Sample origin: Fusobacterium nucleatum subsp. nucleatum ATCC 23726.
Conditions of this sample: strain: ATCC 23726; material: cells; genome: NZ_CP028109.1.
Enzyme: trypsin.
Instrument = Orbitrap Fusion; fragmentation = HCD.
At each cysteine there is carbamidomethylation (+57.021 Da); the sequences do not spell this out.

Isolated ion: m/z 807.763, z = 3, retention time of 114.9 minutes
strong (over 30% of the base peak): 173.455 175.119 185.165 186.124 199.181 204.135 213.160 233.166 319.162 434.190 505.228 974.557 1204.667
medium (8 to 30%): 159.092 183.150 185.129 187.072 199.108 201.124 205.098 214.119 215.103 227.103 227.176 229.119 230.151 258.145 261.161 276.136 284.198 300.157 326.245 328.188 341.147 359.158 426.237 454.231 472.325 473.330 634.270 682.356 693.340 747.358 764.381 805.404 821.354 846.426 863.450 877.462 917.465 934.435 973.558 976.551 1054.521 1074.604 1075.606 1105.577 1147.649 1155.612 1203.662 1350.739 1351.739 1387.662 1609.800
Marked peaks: y2 +GK (204.135) | y3 +D (319.162) | y4 +N(+0.98) (434.190) | y5 +A (505.228) | y6 +E (634.270) | y7 +L (747.358) | y8 +V (846.426) | y9 +A (917.465) | y10 +H (1054.521) | y15 (1609.800) | y15 2+ (805.404) | b2 +IV (213.160) | b3 +I (326.245) | b11 (1155.612) | y2-H2O (186.124) | y13-H2O 2+ (682.356) | b13-NH3 (1350.739) | a2 (185.165) | int VIA (284.198) | int IAD (300.157) | int DVL (328.188) | int ADAT (359.158) | int PMDVLH (693.340)
Best match: IVIADATKPMDVLHAVLEAN(+0.98)DGK, 0.99
Calculated monoisotopic mass: 2420.2621 Da
Intensity explained: 46%
Bond coverage: 13 of 22
Taxon: Fusobacterium nucleatum
Order not shown by the fragments: I1-V2, A4-K8, P9-D11, V12-L13, G22-K23